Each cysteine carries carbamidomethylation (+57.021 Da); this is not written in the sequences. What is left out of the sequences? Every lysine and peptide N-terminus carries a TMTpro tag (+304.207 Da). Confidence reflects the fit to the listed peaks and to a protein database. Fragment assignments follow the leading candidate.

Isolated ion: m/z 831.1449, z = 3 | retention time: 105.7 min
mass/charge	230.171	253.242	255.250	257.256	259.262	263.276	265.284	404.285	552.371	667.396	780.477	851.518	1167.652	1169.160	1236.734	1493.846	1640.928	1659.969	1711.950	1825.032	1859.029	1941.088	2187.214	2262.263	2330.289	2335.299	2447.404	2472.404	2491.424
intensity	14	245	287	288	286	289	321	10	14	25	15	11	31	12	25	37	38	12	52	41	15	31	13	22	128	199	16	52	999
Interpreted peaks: y2 +TK = 552.37 | y3 +D = 667.40 | y4 +I = 780.48 | y5 +A = 851.52 | b1 +V = 404.29 | b6 = 1236.73 | b8 +QE = 1493.85 | b9 +F = 1640.93 | b10 +A = 1711.95 | b11 +I = 1825.03 | y12-18 = 1941.09 | precursor = 2491.42
Proposed peptide: VEVGKDQEFAIDTK
Posterior probability: 90%
Mods: only the fixed ones | Theoretical neutral mass: 2490.4151 Da | Precursor mass error: -0.9 ppm | Intensity explained: 37% | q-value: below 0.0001

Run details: The sample comes from Cricetulus griseus. Proteolysis was carried out with trypsin. Instrument of acquisition: timsTOF Pro.